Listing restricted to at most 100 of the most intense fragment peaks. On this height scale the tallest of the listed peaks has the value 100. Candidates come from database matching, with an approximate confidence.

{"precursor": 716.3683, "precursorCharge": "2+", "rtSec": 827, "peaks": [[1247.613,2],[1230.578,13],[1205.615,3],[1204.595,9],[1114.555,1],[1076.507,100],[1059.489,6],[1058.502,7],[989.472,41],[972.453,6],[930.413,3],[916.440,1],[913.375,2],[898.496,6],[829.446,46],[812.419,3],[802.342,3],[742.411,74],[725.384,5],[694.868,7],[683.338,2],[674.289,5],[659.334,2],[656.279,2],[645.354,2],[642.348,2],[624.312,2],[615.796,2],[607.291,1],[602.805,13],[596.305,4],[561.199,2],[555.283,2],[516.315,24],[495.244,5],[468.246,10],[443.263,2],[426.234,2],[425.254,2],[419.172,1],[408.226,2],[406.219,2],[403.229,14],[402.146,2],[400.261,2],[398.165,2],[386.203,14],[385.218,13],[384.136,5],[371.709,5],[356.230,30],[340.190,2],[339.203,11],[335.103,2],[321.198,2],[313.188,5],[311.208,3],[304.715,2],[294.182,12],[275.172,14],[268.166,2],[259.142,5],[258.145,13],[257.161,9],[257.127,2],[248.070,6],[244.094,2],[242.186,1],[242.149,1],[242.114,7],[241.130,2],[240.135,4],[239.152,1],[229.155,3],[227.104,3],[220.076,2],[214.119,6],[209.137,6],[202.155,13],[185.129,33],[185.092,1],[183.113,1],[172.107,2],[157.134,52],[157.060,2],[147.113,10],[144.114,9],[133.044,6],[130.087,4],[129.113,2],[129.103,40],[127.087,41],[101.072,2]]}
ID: ALK[Carbamyl]SC[Carbamidomethyl]SPELQQK (85%); or [Carbamyl]-ALKSC[Carbamidomethyl]SPELQQK (5%)
PTMs: carbamylation on K3 and carbamidomethylation on C5
Molecular formula: C59H102N18O21S
Calculated mass: 1430.7188 Da
Precursor mass error: +2.3 ppm
Bonds covered: 10 of 11
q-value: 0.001
Species: Homo sapiens
Precursor neutral mass: 1430.722 Da
Explained peaks (first sequence): imm(Q) = 101.072, y1-18 = 129.103, y1-17 = 130.087, imm(C(cam)) = 133.044, y1 = 147.113, a2 = 157.134, int(SP) = 185.092, b2 = 185.129, int(SC[Carbamidomethyl]-28) = 220.076, int(PE) = 227.104, int(K[Carbamyl]S-18) = 241.130, int(LQ) = 242.149, int(SC[Carbamidomethyl]) = 248.070, int(QQ) = 257.127, y2-18 = 257.161, y2-17 = 258.145, int(K[Carbamyl]S) = 259.142, y2 = 275.172, int(SC[Carbamidomethyl]S) = 335.103, b3-17 = 339.203, b3 = 356.230, y6^2 = 371.709, y3-18 = 385.218, y3-17 = 386.203, y3 = 403.229, y7-18^2 = 406.219, int(K[Carbamyl]SC[Carbamidomethyl]) = 419.172, b4-18 = 425.254, b4-17 = 426.234, b4 = 443.263, int(PELQ) = 468.246, y8^2 = 495.244, y4 = 516.315, int(PELQQ) = 596.305, y10-17^2 = 615.796, y10^2 = 624.312, y5 = 645.354, y6-17 = 725.384, y6 = 742.411, y7-17 = 812.419, y7 = 829.446, y8-17 = 972.453, y8 = 989.472, y9-18 = 1058.502, y9-17 = 1059.489, y9 = 1076.507, y10-17 = 1230.578, y10 = 1247.613

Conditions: Taxonomy: Homo sapiens. GST pull-down from cell lysates; proteins reduced, alkylated and trypsin-digested overnight; peptides desalted and analysed by nanoLC-MS/MS on Easy nLC 1000 coupled to Q Exactive HF. Recorded for this sample: material: cell lysate GST pull-down; extract: GST affinity purification, tryptic peptides. enzyme=trypsin. The spectra were recorded with HCD fragmentation.